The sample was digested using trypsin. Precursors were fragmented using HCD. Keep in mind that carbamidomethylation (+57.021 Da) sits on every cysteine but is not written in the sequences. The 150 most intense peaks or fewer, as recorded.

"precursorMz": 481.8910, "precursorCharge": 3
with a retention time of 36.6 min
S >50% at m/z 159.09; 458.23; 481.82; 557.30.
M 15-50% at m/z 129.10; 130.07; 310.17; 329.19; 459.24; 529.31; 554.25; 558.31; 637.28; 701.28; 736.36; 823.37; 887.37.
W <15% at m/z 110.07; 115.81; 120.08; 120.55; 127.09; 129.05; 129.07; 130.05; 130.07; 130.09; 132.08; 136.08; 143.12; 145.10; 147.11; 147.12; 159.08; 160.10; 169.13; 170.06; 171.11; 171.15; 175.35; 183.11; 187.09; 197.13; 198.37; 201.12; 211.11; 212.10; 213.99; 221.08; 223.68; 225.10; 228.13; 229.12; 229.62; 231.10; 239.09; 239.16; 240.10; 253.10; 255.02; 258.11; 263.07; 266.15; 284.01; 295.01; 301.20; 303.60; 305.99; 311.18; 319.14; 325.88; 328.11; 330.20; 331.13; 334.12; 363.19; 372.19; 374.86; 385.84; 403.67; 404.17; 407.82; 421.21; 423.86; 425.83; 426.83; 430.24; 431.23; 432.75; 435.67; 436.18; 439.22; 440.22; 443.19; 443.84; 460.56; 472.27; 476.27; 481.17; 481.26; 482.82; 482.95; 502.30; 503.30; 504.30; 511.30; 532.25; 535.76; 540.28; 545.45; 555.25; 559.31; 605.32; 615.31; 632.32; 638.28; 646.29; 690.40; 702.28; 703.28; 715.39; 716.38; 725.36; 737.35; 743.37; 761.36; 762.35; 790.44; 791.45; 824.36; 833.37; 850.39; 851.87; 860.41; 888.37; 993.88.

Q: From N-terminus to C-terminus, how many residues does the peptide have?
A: Number of residues: 11.

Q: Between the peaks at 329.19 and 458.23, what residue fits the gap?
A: The gap comes to 129.04. The residue that fits is glutamate (E), residue mass 129.04.

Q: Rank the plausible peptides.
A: RTAEVWM[Oxidation]DEYK (prob. 99%)

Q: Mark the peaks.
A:
mz,ion
129.10,y1-H2O
130.09,y1-NH3
136.08,imm. Y
147.11,y1
159.09,imm. W
160.10,imm. W isotope
201.12,int(EV-CO)
211.11,y3-H2O++
229.12,int(EV)
263.07,int(M[Oxidation]D)
301.20,a3
310.17,y2
311.18,y2 isotope
329.19,b3
334.12,int(WM[Oxidation])
363.19,b6-H2O++
372.19,b6++
421.21,y3-H2O
430.24,a4
435.67,y6-NH3++
439.22,y3
458.23,b4
459.24,b4 isotope
460.56,prec-CH4SO+++
529.31,a5
554.25,y4
555.25,y4 isotope
557.30,b5
558.31,b5 isotope
559.31,b5 2nd isotope
637.28,y5-CH4SO
638.28,y5-CH4SO isotope
701.28,y5
702.28,y5 isotope
703.28,y5 2nd isotope
823.37,y6-CH4SO
824.36,y6-CH4SO isotope
887.37,y6
888.37,y6 isotope

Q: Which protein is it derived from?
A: Polypeptide N-acetylgalactosaminyltransferase 14 (GALNT14, Q96FL9), residues 357 to 367; it is shared, with other genes numbering 1.